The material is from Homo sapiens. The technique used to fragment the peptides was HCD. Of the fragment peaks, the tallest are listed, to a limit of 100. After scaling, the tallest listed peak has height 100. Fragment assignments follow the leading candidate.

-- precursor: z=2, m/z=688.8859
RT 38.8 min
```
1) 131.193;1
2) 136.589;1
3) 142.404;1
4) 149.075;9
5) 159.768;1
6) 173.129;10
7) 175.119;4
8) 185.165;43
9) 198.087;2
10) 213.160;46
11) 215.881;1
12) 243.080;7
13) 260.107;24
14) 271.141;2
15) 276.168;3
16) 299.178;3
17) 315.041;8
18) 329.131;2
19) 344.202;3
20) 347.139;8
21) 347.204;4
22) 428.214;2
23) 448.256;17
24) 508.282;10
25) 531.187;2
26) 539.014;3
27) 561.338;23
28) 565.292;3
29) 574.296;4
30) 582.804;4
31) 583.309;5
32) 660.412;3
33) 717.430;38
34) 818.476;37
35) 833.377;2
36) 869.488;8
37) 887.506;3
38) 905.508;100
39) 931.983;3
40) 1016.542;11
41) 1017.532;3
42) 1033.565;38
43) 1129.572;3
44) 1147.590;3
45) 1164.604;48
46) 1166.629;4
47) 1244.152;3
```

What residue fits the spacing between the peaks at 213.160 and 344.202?
Measured gap 131.042 versus residue mass 131.040: a match to methionine (M).

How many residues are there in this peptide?
13 amino acid residues.

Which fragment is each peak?
  175.119 y1
  185.165 a2
  213.160 b2
  260.107 int. MQ
  276.168 y2
  329.131 int. MQS-H2O
  344.202 b3
  347.139 int. MQS
  347.204 y3
  448.256 y4
  508.282 y10-H2O 2+
  561.338 y5
  574.296 y11-NH3 2+
  582.804 y11 2+
  583.309 y11 2+ isotope
  660.412 y6
  717.430 y7
  818.476 y8
  887.506 y9-H2O
  905.508 y9
  1016.542 y10-NH3
  1033.565 y10
  1147.590 y11-NH3
  1164.604 y11

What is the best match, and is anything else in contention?
LVMQSTGVLTATR 0.99

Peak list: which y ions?
y1, y2, y3, y4, y5, y6, y7, y8, y9, y10 and y11.

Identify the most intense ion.
At m/z 905.508 the ion is y9, which denotes the last 9 residues (STGVLTATR), charge 1+.

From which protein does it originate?
Protein EVI2A (EVI2A, P22794), residues 207 to 219.

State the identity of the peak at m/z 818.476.
Ion: y8. m/z: 818.476. Corresponds to the last 8 residues (TGVLTATR), charge 1+.